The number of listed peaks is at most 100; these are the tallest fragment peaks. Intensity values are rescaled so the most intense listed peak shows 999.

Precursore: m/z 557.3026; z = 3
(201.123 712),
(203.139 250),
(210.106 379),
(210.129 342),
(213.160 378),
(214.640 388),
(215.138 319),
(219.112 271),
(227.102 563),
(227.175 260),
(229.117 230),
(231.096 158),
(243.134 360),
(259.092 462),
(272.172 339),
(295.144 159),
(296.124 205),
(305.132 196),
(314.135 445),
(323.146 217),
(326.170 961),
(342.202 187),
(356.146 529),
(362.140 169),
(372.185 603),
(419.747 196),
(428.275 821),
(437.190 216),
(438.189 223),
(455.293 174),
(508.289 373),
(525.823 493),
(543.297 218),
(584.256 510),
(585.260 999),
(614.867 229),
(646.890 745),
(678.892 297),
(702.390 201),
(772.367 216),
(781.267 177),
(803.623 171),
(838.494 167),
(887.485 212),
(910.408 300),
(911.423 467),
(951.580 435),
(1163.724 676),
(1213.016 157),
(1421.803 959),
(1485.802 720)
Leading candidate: SPEELVIIVM[+15.9949]DRPR
Conf.: probable
Mass error: -0.6 ppm | Backbone bonds with an ion: 6 of 13 | Source protein: D-fructose 1,6-bisphosphatase class 2/sedoheptulose 1,7-bisphosphatase (SYNPCC7002_A1301, B1XLK5)
Annotated peaks: 1421.80 -> y12-CH4SO; 428.28 -> y3; 646.89 -> y11-CH4SO²⁺; 1485.80 -> y12; 1163.72 -> y10-CH4SO; 356.15 -> int(PEE); 314.14 -> b3; 951.58 -> y8-CH4SO; 214.64 -> y3²⁺; 508.29 -> y8²⁺; 272.17 -> y2; 678.89 -> y11²⁺; 543.30 -> y4; 772.37 -> y6-NH3; 296.12 -> b3-H2O; 342.20 -> int(ELV); 362.14 -> int(VM[+15.9949]D); 838.49 -> y7-CH4SO

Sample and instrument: The study covers Synechococcus sp. and Picosynechococcus sp. PCC 7002. Sample conditions: strain: PCC 7002; material: cells; medium: A+ medium, 37 °C, continuous light; treatment: biotin-phenol 2.5 mM 30 min then H2O2 10 mM 1 min (APEX2 labelling); extract: streptavidin enrichment of biotinylated proteins, on-bead trypsin digest. The enzyme used for digestion was trypsin. Spectra were acquired on Q Exactive HF-X. These are deconvoluted peaks, so an ion of higher charge, the precursor included, can appear at its 1+ m/z.